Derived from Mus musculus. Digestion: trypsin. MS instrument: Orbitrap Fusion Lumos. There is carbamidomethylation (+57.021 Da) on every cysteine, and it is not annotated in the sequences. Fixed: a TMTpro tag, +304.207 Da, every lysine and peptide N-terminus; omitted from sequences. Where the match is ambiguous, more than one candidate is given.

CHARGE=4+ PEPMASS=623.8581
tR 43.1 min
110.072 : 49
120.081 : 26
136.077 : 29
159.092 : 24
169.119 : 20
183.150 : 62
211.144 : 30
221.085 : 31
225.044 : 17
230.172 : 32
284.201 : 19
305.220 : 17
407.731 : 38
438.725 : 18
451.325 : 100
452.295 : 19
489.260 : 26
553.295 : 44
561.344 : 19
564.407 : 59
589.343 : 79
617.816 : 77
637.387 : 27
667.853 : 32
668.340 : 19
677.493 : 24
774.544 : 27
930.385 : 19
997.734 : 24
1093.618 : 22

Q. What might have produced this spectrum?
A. FHPQYQEVNGTLPLIK
ID confidence: probable, 90%

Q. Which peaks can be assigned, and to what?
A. 110.072 -> immonium H; 120.081 -> immonium F; 136.077 -> immonium Y; 183.150 -> int. LP-CO; 211.144 -> int. LP; 407.731 -> b4++; 451.325 -> y1; 489.260 -> b5++; 553.295 -> b6++; 561.344 -> a2; 564.407 -> y2; 589.343 -> b2; 617.816 -> b7++; 677.493 -> y3; 774.544 -> y4

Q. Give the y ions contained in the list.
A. y1, y2, y3 and y4.

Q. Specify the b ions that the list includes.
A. b2, b4, b5, b6 and b7.

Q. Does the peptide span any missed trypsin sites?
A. No.